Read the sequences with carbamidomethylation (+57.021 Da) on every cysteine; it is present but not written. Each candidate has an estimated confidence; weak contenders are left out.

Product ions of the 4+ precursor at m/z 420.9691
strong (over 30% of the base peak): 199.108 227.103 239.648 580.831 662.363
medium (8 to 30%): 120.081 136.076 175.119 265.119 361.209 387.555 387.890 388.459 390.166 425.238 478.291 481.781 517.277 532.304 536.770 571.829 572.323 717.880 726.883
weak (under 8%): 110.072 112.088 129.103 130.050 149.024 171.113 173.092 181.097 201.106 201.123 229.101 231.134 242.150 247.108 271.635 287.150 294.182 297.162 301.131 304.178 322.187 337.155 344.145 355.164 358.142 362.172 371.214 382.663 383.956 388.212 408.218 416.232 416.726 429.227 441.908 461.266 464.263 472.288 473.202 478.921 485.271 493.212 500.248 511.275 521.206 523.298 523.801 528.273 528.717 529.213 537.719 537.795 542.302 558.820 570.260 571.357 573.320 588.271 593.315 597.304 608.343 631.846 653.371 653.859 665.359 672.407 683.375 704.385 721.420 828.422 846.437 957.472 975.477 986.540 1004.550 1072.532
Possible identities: {"MPEYPTLQKDFRR": 0.99}
Modified residues: none
Elemental formula: C75H117N21O21S
Explained intensity: 78%
Bonds covered: 11 of 12
Order not shown by the fragments: F11-R12
Fragment ions:
  112.088 R-NH3 immonium
  120.081 F immonium
  136.076 Y immonium
  171.113 int PT-CO
  175.119 y1
  181.097 int PT-H2O
  199.108 int PT
  201.106 a2
  227.103 int PE
  229.101 b2
  231.134 y3-NH3^2+
  239.648 y3^2+
  242.150 int LQ
  297.162 y4^2+
  304.178 int FR
  358.142 b3
  361.209 y5^2+
  362.172 int YPT
  387.555 y9^3+
  387.890 y9^3+ 13C
  388.212 y12^4+
  388.459 y12^4+ 13C
  390.166 int PEY
  416.232 y6-H2O^2+
  416.726 y6-NH3^2+
  425.238 y6^2+
  441.908 y10^3+
  461.266 y3-NH3
  478.291 y3
  481.781 y7^2+
  485.271 int LQKD
  493.212 a4
  517.277 y12^3+
  521.206 b4
  523.298 y8-H2O^2+
  523.801 y8-H2O^2+ 13C
  532.304 y8^2+
  571.829 y9-H2O^2+
  572.323 y9-NH3^2+
  580.831 y9^2+
  588.271 int PEYPT
  593.315 y4
  662.363 y10^2+
  683.375 int PTLQKD
  704.385 y5-NH3
  717.880 y11-H2O^2+
  726.883 y11^2+

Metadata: Sample from Homo sapiens. The digest was prepared with trypsin. Precursors were fragmented using HCD.